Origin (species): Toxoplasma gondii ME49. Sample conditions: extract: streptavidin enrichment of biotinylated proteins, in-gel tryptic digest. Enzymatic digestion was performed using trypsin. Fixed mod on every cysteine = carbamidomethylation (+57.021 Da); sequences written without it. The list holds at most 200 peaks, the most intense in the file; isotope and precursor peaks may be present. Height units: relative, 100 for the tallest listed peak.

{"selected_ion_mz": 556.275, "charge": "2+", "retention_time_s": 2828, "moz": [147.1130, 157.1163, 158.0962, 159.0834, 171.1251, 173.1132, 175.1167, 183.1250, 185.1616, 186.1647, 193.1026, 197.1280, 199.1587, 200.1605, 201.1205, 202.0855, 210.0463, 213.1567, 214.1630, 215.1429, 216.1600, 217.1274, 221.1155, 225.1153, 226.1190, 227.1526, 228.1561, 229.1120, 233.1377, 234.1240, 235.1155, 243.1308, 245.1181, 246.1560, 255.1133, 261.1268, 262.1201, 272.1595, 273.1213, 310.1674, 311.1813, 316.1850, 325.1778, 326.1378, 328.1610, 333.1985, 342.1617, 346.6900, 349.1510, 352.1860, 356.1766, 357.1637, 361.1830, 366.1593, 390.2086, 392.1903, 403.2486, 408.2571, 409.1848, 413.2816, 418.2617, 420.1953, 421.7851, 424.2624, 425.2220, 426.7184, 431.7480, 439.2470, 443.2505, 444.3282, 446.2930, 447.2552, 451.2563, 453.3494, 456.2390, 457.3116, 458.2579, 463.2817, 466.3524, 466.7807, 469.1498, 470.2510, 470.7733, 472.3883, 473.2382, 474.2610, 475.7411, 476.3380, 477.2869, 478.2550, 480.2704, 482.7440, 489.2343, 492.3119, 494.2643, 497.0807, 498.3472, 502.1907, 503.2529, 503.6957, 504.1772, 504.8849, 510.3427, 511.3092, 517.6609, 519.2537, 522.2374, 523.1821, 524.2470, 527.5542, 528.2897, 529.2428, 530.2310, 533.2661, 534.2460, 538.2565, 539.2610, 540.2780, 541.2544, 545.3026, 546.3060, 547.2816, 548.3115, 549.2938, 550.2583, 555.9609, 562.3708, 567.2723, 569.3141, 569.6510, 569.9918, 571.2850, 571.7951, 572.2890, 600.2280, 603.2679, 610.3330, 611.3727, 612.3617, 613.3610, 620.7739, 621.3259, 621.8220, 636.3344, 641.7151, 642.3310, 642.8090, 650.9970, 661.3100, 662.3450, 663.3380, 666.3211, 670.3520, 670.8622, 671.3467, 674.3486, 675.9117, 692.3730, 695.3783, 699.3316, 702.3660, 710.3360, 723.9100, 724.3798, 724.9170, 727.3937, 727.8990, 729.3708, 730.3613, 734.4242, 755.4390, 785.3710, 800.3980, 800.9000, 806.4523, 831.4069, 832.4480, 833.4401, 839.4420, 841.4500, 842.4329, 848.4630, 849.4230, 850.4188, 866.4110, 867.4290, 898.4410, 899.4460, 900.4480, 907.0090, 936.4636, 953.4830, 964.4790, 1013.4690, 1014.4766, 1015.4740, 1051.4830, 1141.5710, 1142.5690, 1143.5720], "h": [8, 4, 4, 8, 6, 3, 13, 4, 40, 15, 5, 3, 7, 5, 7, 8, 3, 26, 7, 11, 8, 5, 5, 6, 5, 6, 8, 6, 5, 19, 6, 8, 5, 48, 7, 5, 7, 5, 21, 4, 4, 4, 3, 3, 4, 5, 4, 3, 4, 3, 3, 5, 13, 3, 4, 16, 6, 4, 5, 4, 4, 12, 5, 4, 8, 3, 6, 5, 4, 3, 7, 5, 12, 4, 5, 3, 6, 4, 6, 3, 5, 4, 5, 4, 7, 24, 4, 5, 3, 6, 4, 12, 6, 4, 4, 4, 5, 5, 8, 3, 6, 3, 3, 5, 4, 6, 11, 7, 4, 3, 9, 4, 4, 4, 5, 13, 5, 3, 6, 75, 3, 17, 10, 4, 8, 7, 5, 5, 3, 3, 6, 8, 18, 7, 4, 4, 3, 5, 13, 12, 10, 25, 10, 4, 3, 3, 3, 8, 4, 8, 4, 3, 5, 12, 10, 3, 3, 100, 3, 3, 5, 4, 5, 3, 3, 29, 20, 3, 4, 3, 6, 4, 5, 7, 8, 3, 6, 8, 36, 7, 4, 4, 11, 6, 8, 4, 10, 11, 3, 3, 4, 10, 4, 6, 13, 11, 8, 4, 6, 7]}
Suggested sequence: SANFFPTAEK - confident
Modifications: none | Formula: C51H74N12O16 | Monoisotopic mass: 1110.5346 Da | Species: Toxoplasma gondii | Residues whose order the peaks leave open: S1-A2, P6-E9
Peak annotations: y1 = 147.11, b3-H2O = 255.11, b3 = 273.12, y6 2+ = 346.69, b4 = 420.20, y5 = 545.30, y5 13C = 546.31, prec-H2O 2+ = 547.28, b5 = 567.27, y6-H2O = 674.35, y6 = 692.37, y7 = 839.44, y8-NH3 = 936.46, y8 = 953.48